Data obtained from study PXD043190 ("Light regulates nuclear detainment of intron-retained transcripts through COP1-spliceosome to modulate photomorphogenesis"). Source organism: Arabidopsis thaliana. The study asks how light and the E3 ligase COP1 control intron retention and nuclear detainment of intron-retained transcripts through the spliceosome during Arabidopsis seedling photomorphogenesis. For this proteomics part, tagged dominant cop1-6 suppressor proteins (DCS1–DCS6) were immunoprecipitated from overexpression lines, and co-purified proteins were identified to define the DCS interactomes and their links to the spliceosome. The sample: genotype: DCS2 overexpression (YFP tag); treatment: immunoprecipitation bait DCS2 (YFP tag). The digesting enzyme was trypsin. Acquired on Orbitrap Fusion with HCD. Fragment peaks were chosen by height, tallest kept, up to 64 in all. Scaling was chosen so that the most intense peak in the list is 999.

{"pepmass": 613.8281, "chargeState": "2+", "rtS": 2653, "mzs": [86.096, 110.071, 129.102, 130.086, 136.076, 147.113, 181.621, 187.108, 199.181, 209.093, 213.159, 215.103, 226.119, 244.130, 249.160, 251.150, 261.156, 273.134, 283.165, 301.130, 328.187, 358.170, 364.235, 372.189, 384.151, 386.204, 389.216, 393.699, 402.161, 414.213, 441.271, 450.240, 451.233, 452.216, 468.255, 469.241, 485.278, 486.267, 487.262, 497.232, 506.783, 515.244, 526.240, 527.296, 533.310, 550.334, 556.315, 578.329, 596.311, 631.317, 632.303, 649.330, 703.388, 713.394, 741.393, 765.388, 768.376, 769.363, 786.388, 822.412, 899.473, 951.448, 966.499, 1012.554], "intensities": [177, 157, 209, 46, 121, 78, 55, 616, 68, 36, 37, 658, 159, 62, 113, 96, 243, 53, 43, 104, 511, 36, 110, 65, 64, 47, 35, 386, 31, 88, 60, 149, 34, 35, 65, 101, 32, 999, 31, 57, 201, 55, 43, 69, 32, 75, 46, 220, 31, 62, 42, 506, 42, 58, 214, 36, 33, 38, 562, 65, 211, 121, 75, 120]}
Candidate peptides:
#1 DVLIHYPQNK (0.99)
Matched intensity: 87%
Bond coverage: 9 of 9
Taxon: Arabidopsis thaliana
Neutral mass: 1225.642 Da
Specificity: one end was not made by the enzyme
Marked peaks: 86.096 (immonium L/I) | 110.071 (immonium H) | 129.102 (y1-H2O) | 130.086 (y1-NH3) | 136.076 (immonium Y) | 147.113 (y1) | 187.108 (a2) | 213.159 (internal VL) | 215.103 (b2) | 226.119 (internal PQ) | 244.130 (y2-NH3) | 251.150 (internal IH) | 261.156 (y2) | 273.134 (internal HY-CO) | 301.130 (internal HY) | 328.187 (b3) | 364.235 (internal LIH) | 372.189 (y3-NH3) | 389.216 (y3) | 393.699 (y6++) | 414.213 (internal IHY) | 441.271 (b4) | 450.240 (y7++) | 468.255 (y4-H2O) | 469.241 (y4-NH3) | 486.267 (y4) | 506.783 (y8++) | 526.240 (internal HYPQ) | 527.296 (internal LIHY) | 550.334 (a5) | 556.315 (y9++) | 578.329 (b5) | 632.303 (y5-NH3) | 649.330 (y5) | 713.394 (a6) | 741.393 (b6) | 769.363 (y6-NH3) | 786.388 (y6) | 899.473 (y7) | 966.499 (b8) | 1012.554 (y8)